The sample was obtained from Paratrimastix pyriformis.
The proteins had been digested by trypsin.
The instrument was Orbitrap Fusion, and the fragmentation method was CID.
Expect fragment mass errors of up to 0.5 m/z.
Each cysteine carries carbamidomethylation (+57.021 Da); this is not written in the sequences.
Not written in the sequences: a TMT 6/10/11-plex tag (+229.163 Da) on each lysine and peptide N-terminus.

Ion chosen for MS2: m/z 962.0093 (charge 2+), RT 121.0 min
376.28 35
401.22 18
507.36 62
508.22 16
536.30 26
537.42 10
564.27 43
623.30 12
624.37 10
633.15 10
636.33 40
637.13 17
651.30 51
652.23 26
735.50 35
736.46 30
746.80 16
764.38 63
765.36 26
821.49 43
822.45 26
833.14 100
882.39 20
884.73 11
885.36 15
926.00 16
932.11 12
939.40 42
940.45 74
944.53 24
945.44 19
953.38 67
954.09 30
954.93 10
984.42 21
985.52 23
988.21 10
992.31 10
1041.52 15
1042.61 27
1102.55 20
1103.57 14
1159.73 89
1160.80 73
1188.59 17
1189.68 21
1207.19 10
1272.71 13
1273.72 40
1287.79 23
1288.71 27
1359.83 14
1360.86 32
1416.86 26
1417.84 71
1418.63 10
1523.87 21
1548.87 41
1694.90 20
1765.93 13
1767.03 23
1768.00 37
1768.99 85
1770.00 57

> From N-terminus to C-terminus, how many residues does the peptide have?
13 residues.

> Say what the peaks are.
- y1 +K, 376.28
- y2 +M, 507.36
- y3 +E, 636.33
- y4 +V, 735.50
- y5 +F, 882.39
- y6 +G, 939.40
- y7 +Y, 1102.55
- y8 +G, 1159.73
- y9 +L, 1272.71
- y10 +S, 1359.83
- b2 +GN, 401.22
- b3 +Y, 564.27
- b4 +S, 651.30
- b5 +L, 764.38
- b6 +G, 821.49
- b7 +Y, 984.42
- b8 +G, 1041.52
- b9 +F, 1188.59
- b10 +V, 1287.79
- a3, 536.30
- a4, 623.30
- parent-H2O^2, 953.38
- y2 isotope, 508.22
- y3 isotope, 637.13
- b4 isotope, 652.23
- b5 isotope, 765.36
- b6 isotope, 822.45
- y7 isotope, 1103.57
- y8 isotope, 1160.80

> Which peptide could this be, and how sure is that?
GNYSLGYGFVEMK
ID confidence: almost certain